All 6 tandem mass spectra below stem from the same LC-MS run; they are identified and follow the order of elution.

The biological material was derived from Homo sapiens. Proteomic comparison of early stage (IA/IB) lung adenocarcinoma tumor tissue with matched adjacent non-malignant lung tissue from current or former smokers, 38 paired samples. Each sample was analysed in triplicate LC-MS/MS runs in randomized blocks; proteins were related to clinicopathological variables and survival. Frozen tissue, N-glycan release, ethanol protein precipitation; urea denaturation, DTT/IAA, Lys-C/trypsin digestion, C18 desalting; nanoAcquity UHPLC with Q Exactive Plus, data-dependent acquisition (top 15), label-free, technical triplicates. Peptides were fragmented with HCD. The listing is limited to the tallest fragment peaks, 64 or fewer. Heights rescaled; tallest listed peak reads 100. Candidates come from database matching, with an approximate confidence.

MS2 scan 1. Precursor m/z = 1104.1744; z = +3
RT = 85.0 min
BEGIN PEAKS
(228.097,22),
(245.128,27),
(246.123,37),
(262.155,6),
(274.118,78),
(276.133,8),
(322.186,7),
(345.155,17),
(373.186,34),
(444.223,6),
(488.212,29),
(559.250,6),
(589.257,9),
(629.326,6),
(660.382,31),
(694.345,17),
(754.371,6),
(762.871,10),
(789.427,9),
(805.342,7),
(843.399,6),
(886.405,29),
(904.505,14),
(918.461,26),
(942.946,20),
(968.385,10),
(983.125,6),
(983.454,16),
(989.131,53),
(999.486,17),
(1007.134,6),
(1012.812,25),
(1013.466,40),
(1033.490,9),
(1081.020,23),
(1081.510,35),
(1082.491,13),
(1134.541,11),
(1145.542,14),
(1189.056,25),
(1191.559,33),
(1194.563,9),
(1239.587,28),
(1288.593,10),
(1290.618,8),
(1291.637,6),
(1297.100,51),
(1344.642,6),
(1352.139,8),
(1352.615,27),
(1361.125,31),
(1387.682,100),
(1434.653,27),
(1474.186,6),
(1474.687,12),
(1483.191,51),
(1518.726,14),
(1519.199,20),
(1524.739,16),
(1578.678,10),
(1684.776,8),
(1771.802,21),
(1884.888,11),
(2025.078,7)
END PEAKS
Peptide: SWAPFQDTSEYIISC[+57.0215]HPVGTDEEPLQFR with an M+1 precursor
Chance of being right: 90%
Backbone bonds with an ion: 23 of 27; Protein match: Fibronectin (FN1, P02751); Residues: 2213-2240; Neutral mass: 3309.501 Da (M+1 peak); Residues whose order the peaks leave open: S1-W2, P24-Q26, F27-R28
Labelled peaks:
| m/z | ion |
|---|---|
| 1387.68 | y12 |
| 274.12 | b2 |
| 989.13 | y25^3 |
| 1297.10 | y22^2 |
| 1483.19 | y25^2 |
| 246.12 | a2 |
| 373.19 | int(PFQ) |
| 1191.56 | y10 |
| 1361.13 | y23^2 |
| 660.38 | y5 |
| 886.41 | y15^2 |
| 488.21 | int(PFQD) |
| 1239.59 | y21^2 |
| 1434.65 | y24^2 |
| 1352.62 | y23-NH3^2 |
| 245.13 | int(PF) |
| 918.46 | y7 |
| 1189.06 | y20^2 |
| 1081.02 | y18^2 |
| 1771.80 | y15 |
| 942.95 | y16^2 |
| 694.35 | y12^2 |
| 345.16 | b3 |
| 999.49 | y17^2 |
| 1524.74 | y13 |
| 1145.54 | y19^2 |
| 1474.69 | y25-H2O^2 isotope |
| 1884.89 | y16 |
| 1134.54 | y9 |
| 1288.59 | y22-NH3^2 |
| 762.87 | y13^2 |
| 789.43 | y6 |
| 1033.49 | y8 |
| 589.26 | int(PFQDT) |
| 1290.62 | y11 |
| 276.13 | int(FQ) |
| 1684.78 | y14 |
| 322.19 | y2 |
| 444.22 | int(APFQ) |
| 1474.19 | y25-H2O^2 |

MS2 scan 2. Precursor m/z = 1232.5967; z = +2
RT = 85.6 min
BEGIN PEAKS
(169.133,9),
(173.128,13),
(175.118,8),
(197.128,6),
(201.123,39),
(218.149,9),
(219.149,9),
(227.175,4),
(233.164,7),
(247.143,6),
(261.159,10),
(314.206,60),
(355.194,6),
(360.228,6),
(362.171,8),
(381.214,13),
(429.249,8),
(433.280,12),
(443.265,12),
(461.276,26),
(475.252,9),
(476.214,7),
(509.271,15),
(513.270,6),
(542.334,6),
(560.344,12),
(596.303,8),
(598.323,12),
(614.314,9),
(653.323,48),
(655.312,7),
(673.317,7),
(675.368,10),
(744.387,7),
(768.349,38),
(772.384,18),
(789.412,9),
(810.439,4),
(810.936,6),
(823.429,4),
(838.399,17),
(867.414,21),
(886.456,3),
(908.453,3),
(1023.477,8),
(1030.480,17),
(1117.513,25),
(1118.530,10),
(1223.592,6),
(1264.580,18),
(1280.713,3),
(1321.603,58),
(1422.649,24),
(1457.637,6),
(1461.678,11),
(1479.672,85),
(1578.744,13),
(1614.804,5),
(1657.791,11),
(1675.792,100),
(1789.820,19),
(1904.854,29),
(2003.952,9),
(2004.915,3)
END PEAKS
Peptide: SLLFVDNPVGTGFSYVN[+0.9840]GSGAYAK
Chance of being right: 99%
Backbone bonds with an ion: 20 of 23; Protein match: Retinoid-inducible serine carboxypeptidase (SCPEP1, Q9HB40); Residues: 110-133; Neutral mass: 2463.179 Da; Residues whose order the peaks leave open: S1-L2, G20-A21, A23-K24
Labelled peaks:
| m/z | ion |
|---|---|
| 1675.79 | y17 |
| 1479.67 | y15 |
| 314.21 | b3 |
| 1321.60 | y13 |
| 653.32 | y7 |
| 201.12 | b2 |
| 768.35 | y8 |
| 1904.85 | y19 |
| 461.28 | b4 |
| 1117.51 | y11 |
| 1422.65 | y14 |
| 867.41 | y9 |
| 1789.82 | y18 |
| 1264.58 | y12 |
| 772.38 | b7-NH3 |
| 1030.48 | y10 |
| 838.40 | y17^2 |
| 509.27 | y5 |
| 173.13 | a2 |
| 1578.74 | y16 |
| 381.21 | y3 |
| 560.34 | b5 |
| 433.28 | a4 |
| 443.27 | b4-H2O |
| 1657.79 | y17-H2O |
| 261.16 | int(LF) |
| 675.37 | b6 |
| 218.15 | y2 |
| 789.41 | b7 |
| 169.13 | int(PV-CO) |
| 475.25 | int(LFVD) |
| 219.15 | int(FV-CO) |
| 596.30 | y6 |
| 362.17 | int(FVD) |
| 233.16 | int(LF-CO) |
| 476.21 | int(FVDN) |
| 247.14 | int(FV) |
| 197.13 | int(PV) |
| 1223.59 | parent-H2O^2 |
| 360.23 | int(LFV) |
| 355.19 | int(PVGT) |
| 542.33 | b5-H2O |
| 227.18 | int(LL) |
| 886.46 | b8 |

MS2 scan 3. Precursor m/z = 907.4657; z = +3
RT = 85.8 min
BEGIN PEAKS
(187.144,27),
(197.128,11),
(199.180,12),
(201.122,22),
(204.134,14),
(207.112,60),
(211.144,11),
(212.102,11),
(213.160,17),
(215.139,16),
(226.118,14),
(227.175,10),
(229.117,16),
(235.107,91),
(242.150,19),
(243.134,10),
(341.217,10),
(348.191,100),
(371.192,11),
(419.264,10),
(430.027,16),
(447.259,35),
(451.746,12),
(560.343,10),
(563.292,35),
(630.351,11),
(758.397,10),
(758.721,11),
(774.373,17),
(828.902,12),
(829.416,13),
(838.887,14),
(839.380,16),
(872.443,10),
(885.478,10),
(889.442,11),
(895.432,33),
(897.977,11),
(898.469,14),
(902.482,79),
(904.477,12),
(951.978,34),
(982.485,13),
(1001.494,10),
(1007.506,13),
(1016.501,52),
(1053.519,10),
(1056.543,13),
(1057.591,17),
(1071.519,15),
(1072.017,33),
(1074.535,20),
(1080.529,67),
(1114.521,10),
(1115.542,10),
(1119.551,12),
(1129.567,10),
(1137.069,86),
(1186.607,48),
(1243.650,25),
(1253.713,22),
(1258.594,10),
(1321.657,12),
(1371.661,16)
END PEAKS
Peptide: SFLVLQEILESEEKGDPNKPSGFR with an M+1 precursor
Chance of being right: 90%
Backbone bonds with an ion: 12 of 23; Protein match: PDZ and LIM domain protein 1 (PDLIM1, O00151); Residues: 215-238; Neutral mass: 2719.375 Da (M+1 peak); Residues whose order the peaks leave open: S1-F2, S11-K14, G15-D16, P17-K19, P20-R24
Labelled peaks:
| m/z | ion |
|---|---|
| 348.19 | b3 |
| 235.11 | b2 |
| 1137.07 | y20^2 |
| 902.48 | y8 |
| 1080.53 | y19^2 |
| 207.11 | a2 |
| 1016.50 | y18^2 |
| 1186.61 | y21^2 |
| 447.26 | b4 |
| 563.29 | y5 |
| 951.98 | y17^2 |
| 1072.02 | y19-NH3^2 |
| 895.43 | y16^2 |
| 1074.54 | y10 |
| 242.15 | int(LQ) |
| 774.37 | y14^2 |
| 213.16 | int(LV) |
| 215.14 | int(EI-CO) |
| 1071.52 | y19-H2O^2 |
| 838.89 | y15^2 |
| 199.18 | int(IL-CO) |
| 451.75 | y8^2 |
| 371.19 | int(LQE) |
| 212.10 | int(PN) |
| 341.22 | int(VLQ) |
| 227.18 | int(IL) |
| 560.34 | b5 |
| 243.13 | int(EI) |
| 419.26 | a4 |

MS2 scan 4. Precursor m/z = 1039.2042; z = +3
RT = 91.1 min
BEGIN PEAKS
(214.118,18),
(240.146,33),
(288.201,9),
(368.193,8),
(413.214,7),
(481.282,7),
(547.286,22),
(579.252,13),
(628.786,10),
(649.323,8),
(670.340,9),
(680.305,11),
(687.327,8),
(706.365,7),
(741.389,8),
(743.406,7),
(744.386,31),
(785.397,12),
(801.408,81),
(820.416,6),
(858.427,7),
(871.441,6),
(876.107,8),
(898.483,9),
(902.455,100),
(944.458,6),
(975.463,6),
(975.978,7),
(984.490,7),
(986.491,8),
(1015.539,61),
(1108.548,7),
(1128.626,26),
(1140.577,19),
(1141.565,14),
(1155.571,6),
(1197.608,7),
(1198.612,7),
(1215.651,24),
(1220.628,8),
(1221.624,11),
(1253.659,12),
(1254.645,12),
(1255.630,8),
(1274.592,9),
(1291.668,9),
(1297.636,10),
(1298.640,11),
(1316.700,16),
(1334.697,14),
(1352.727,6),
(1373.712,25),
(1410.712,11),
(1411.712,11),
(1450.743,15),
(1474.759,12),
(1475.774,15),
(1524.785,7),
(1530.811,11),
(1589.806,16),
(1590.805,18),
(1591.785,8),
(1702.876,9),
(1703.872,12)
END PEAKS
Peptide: [+43.0058]-GPGLTLC[+57.0215]AKGC[+57.0215]AAILDTGTSLITGPTEEIR
Chance of being right: 90%
Backbone bonds with an ion: 13 of 29; Protein match: Napsin-A (NAPSA, O96009); Residues: 268-297; Neutral mass: 3114.591 Da; Residues whose order the peaks leave open: G1-L4, T5-I14, P25-E28, I29-R30
Labelled peaks:
| m/z | ion |
|---|---|
| 902.46 | y8 |
| 801.41 | y7 |
| 1015.54 | y9 |
| 744.39 | y6 |
| 1128.63 | y10 |
| 1373.71 | y13 |
| 1215.65 | y11 |
| 1590.81 | y15 isotope |
| 1589.81 | y15 |
| 1316.70 | y12 |
| 1475.77 | y14 isotope |
| 1450.74 | y28-H2O^2 |
| 1474.76 | y14 |
| 1703.87 | y16 isotope |
| 1702.88 | y16 |
| 288.20 | y2 |
| 368.19 | b4 |
| 1198.61 | y11-NH3 |

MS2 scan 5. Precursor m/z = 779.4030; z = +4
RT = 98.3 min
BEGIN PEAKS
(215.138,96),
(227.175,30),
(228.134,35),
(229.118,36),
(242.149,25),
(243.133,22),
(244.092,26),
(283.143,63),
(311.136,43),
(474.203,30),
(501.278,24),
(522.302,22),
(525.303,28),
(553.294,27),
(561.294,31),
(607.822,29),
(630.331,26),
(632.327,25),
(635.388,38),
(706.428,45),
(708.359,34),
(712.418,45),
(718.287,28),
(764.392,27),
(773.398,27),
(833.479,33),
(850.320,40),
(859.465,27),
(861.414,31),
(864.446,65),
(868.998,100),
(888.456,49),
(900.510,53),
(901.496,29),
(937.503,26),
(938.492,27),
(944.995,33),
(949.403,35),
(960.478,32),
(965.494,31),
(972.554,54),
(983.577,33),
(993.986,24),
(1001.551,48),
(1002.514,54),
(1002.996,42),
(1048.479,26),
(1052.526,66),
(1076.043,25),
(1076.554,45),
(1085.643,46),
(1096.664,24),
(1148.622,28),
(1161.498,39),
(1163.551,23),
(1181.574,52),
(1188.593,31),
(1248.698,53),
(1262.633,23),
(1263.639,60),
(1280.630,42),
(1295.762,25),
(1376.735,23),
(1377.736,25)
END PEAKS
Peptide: [+43.0058]-MRDVYKKFDLGQDVIDFTGHALALYR
Chance of being right: 90%
Backbone bonds with an ion: 12 of 25; Protein match: Rab GDP dissociation inhibitor beta (GDI2, P50395); Residues: 168-193; Neutral mass: 3113.583 Da; Residues whose order the peaks leave open: M1-K7, G11-V14, G19-H20, A23-R26
Labelled peaks:
| m/z | ion |
|---|---|
| 1263.64 | y11 |
| 1002.51 | y18^2 |
| 900.51 | y8 |
| 888.46 | y16^2 |
| 1001.55 | y9 |
| 1076.55 | y19^2 isotope |
| 706.43 | y6 |
| 635.39 | y5 |
| 945.00 | y17^2 |
| 861.41 | b14-NH3^2 |
| 1148.62 | y10 |
| 630.33 | y17^3 |
| 632.33 | y11^2 |
| 1076.04 | y19^2 |
| 1377.74 | y12 isotope |
| 993.99 | y18-NH3^2 |
| 501.28 | y9^2 |
| 1376.74 | y12 |
| 522.30 | y4 |

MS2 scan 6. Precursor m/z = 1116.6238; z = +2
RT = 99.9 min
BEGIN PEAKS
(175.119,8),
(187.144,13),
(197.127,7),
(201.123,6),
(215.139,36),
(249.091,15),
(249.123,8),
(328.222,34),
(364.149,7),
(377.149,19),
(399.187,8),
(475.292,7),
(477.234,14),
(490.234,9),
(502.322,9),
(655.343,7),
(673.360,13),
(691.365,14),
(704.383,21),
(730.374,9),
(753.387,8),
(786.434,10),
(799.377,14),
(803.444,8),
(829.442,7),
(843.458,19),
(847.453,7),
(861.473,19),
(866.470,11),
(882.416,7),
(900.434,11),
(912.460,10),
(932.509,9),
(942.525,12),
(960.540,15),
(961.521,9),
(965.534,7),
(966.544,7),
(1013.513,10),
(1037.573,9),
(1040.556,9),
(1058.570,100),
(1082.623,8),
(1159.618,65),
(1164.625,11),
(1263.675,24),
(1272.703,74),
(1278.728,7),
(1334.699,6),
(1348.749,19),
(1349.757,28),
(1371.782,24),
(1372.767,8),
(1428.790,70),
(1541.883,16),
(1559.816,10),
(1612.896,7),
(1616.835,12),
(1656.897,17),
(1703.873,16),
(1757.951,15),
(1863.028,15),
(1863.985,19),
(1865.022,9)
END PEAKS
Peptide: TLLFTDLGVLTPSAVSDELIK
Chance of being right: 99%
Backbone bonds with an ion: 14 of 20; Protein match: Translation initiation factor eIF2B subunit alpha (EIF2B1, Q14232); Residues: 282-302; Neutral mass: 2231.233 Da; Residues whose order the peaks leave open: T1-L2, S13-A14, S16-D17, E18-K21
Labelled peaks:
| m/z | ion |
|---|---|
| 1058.57 | y10 |
| 1272.70 | y12 |
| 1428.79 | y14 |
| 1159.62 | y11 |
| 215.14 | b2 |
| 328.22 | b3 |
| 1371.78 | y13 |
| 704.38 | y6 |
| 861.47 | b8 |
| 843.46 | b8-H2O |
| 1656.90 | y16 |
| 1541.88 | y15 |
| 1757.95 | y17 |
| 960.54 | b9 |
| 691.37 | b6 |
| 477.23 | int(LFTD) |
| 187.14 | a2 |
| 673.36 | b6-H2O |
| 942.53 | b9-H2O |
| 786.43 | b7-H2O |
| 961.52 | y9 |
| 1040.56 | y10-H2O |
| 502.32 | y4 |
| 803.44 | y7 |
| 249.12 | int(FT) |
| 475.29 | b4 |
| 364.15 | int(FTD) |
| 197.13 | b2-H2O |